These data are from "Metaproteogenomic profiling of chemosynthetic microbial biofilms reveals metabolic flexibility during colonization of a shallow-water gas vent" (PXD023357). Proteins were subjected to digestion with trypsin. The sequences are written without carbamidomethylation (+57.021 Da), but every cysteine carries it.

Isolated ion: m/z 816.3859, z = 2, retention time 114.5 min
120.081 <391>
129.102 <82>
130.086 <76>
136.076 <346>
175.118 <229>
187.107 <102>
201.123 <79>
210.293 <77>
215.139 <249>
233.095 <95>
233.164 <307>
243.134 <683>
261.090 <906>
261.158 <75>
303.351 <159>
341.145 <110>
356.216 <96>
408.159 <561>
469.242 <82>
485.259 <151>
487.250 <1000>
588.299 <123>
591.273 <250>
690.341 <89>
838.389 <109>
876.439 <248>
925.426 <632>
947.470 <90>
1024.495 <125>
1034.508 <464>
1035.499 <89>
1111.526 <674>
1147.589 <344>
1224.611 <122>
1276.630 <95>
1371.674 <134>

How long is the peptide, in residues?
Number of residues: 14.

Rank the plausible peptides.
MEFISVSSYTPNEK, secure, 99%

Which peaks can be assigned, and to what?
120.081 -> imm F, 129.102 -> y1-H2O, 130.086 -> y1-NH3, 136.076 -> imm Y, 187.107 -> int(SV), 201.123 -> int(IS), 233.095 -> a2, 233.164 -> int(FI-CO), 261.090 -> b2, 261.158 -> int(FI), 341.145 -> int(PNE), 408.159 -> b3, 469.242 -> y4-H2O, 487.250 -> y4, 588.299 -> y5, 838.389 -> y7, 925.426 -> y8, 1024.495 -> y9, 1111.526 -> y10, 1224.611 -> y11, 1371.674 -> y12

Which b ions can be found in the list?
b2 and b3.

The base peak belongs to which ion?
It is y4 at m/z 487.250: the last 4 residues (PNEK), charge 1+.